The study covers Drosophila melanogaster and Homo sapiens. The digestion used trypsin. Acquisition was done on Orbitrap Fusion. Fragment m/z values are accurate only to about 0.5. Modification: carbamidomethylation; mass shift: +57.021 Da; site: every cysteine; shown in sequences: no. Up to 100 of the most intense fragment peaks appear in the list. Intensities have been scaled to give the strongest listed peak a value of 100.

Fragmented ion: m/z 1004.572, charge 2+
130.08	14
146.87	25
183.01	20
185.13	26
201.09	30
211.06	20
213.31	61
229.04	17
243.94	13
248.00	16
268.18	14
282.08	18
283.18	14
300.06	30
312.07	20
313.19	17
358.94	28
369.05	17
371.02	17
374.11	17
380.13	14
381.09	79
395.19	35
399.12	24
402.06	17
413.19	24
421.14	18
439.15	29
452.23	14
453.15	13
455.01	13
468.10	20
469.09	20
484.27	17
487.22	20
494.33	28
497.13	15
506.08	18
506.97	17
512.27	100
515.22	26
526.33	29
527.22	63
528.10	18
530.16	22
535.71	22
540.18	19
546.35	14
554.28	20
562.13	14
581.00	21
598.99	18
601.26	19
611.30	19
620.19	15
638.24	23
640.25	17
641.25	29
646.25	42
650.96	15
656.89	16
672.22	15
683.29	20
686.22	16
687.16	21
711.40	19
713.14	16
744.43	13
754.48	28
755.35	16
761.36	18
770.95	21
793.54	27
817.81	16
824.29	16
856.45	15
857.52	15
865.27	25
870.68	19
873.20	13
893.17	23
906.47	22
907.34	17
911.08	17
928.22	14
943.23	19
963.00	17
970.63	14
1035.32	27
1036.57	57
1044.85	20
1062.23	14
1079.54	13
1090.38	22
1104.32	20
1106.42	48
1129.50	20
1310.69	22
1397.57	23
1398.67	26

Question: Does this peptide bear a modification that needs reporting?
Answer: No.

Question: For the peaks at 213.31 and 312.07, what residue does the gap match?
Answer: It works out to 98.76, which fits valine (V) (residue mass 99.07).

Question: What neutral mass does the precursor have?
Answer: Taking the proton mass 1.00728 off the m/z and then multiplying by 2 gives 2007.129 Da.

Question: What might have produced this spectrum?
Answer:
  VLVSLVSGFAELFGTELVK, 0.99

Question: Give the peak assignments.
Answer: b5 = 512.27 | b4-H2O = 381.09 | b2 = 213.31 | y10 = 1106.42 | y6 = 646.25 | b5-H2O = 494.33 | y9 = 1035.32 | a2 = 185.13 | y1 = 146.87 | b4 = 399.12 | y13 = 1397.57 | y8 = 906.47 | y12 = 1310.69 | b3 = 312.07 | b6 = 611.30 | y2-NH3 = 229.04 | a5 = 484.27